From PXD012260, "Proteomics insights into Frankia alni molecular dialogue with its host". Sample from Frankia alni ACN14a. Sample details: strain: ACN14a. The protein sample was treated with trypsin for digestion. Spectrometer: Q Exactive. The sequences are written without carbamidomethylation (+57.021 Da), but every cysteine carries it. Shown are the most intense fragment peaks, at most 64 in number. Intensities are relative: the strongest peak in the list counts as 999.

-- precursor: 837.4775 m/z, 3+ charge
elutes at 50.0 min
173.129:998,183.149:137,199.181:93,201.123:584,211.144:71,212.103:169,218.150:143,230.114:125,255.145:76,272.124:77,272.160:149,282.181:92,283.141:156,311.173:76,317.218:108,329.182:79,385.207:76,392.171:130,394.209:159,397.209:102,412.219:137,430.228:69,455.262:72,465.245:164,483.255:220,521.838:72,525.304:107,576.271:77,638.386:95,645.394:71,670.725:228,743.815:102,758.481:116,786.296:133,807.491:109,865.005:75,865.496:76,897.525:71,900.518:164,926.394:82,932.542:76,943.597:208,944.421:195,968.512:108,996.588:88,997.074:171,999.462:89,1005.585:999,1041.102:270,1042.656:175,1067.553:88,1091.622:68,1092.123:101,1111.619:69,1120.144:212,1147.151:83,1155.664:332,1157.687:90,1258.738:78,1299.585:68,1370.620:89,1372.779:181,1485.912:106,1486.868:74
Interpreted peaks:
| m/z | ion |
|---|---|
| 218.150 | y2 |
| 317.218 | y3 |
| 645.394 | y6 |
| 758.481 | y7 |
| 943.597 | y9 |
| 1042.656 | y10 |
| 521.838 | y10++ |
| 1157.687 | y11 |
| 1258.738 | y12 |
| 1372.779 | y13 |
| 807.491 | y15++ |
| 865.005 | y16++ |
| 900.518 | y17++ |
| 1005.585 | y19++ |
| 1041.102 | y20++ |
| 1091.622 | y21++ |
| 1120.144 | y22++ |
| 1155.664 | y23++ |
| 201.123 | b2 |
| 272.160 | b3 |
| 329.182 | b4 |
| 430.228 | b5 |
| 1147.151 | b23++ |
| 996.588 | y19-H2O++ |
| 997.074 | y19-NH3++ |
| 1111.619 | y22-NH3++ |
| 311.173 | b4-H2O |
| 412.219 | b5-H2O |
| 483.255 | b6-H2O |
| 173.129 | a2 |
| 183.149 | internal PI-CO |
| 211.144 | internal PI |
| 212.103 | internal AGT-H2O |
| 230.114 | internal AGT |
| 272.124 | internal DVG |
| 282.181 | internal API |
| 397.209 | internal PIAD |
| 525.304 | internal PIADK |
| 638.386 | internal PIADKL |
| 1092.123 | y21++ 13C |
Sequence: SLAGTAPIADKLNTDVGKLNTLVAK
Certainty: 99%
Next best: n/a
Monoisotopic mass: 2509.4116 Da
Precursor mass error: -0.4 ppm
Explained intensity: 74%
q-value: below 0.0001
Neutral mass: 2509.411 Da